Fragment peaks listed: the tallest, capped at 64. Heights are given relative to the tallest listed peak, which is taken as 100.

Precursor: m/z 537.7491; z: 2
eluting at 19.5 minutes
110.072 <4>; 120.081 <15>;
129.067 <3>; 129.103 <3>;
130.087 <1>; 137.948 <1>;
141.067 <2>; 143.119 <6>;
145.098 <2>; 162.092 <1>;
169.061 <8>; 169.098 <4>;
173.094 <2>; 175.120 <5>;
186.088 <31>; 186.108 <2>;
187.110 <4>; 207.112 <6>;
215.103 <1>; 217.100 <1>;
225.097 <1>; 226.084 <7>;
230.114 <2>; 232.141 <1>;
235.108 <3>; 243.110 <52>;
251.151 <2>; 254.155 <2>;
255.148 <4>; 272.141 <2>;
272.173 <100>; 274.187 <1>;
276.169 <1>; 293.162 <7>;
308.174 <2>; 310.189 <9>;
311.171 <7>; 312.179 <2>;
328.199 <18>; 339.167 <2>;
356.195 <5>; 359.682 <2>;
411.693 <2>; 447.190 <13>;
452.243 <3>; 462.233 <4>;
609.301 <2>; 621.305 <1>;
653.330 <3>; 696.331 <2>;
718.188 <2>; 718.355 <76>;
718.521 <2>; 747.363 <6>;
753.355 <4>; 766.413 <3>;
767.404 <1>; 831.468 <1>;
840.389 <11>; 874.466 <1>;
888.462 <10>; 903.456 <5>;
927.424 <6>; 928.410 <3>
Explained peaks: immonium F (120.081), y8 (840.389), y9 (927.424), a2 (207.112), y1 (175.120), y4 (462.233), y7 (753.355), b2 (235.108), y5 (609.301), y6 (696.331), y8-H2O²⁺ (411.693), b2-H2O (217.100), y2 (232.141)
Best match: FSSGSFTEGR
ID confidence: probable, 90%
Formula: C46H67N13O17
Monoisotopic mass: 1073.4778 Da
Cleavages seen: 8 of 9
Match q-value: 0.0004
Order taken from the database: T7-E8
Likely interfering peptide: GQGIPAYDPR (2+, m/z 537.27): b2 (186.088), b3 (243.110), y2 (272.173), b4 (356.195), y5 (621.305), y6 (718.355), y8 (888.462)

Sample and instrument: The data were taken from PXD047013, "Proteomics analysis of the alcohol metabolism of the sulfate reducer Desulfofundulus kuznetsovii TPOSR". The biological material was derived from Desulfofundulus sp. TPOSR. Experimental condition: strain: TPOSR (DSM 110707); genome: GCF_011393055.1; material: cells; treatment: lactate (20 mM) as electron donor; time: mid-exponential phase. The digest was prepared with trypsin. For these measurements the instrument was Orbitrap Exploris 480 and fragmentation was done by HCD.